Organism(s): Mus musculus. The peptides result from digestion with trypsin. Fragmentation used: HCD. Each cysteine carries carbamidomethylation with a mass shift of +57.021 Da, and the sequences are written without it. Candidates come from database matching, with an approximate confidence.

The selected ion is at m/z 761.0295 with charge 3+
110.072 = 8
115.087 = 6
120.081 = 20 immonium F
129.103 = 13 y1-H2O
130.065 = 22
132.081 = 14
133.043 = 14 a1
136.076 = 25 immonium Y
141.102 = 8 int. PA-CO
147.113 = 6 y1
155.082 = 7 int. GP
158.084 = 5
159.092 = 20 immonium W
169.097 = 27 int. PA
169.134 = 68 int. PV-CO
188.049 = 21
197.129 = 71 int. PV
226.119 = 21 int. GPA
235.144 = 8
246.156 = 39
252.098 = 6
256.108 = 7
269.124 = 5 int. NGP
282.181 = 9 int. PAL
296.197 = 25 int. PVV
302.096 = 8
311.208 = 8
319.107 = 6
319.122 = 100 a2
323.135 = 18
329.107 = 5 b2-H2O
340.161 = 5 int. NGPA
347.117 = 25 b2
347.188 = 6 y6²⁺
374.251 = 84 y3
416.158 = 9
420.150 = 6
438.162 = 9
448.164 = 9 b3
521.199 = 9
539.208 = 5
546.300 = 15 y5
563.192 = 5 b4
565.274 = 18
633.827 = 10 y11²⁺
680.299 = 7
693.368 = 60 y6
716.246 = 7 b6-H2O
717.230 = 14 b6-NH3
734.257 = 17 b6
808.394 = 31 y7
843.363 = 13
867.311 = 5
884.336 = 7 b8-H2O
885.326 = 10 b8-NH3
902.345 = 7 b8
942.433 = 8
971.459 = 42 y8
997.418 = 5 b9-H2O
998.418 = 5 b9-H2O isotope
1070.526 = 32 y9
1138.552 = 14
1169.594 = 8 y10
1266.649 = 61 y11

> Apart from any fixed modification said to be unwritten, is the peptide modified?
No.

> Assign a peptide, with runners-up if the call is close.
CWTDNGPALPVVYDFGDARK (confidence 0.99)

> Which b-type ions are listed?
b2, b3, b4, b6 and b8.

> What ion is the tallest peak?
Peak m/z 319.122 -> a2: the first 2 residues (CW), charge 1+, minus CO.

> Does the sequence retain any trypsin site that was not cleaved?
The number of missed sites is 1: after R19.

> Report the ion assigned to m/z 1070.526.
m/z 1070.526 is assigned as y9, that is, the last 9 residues (VYDFGDARK), charge 1+.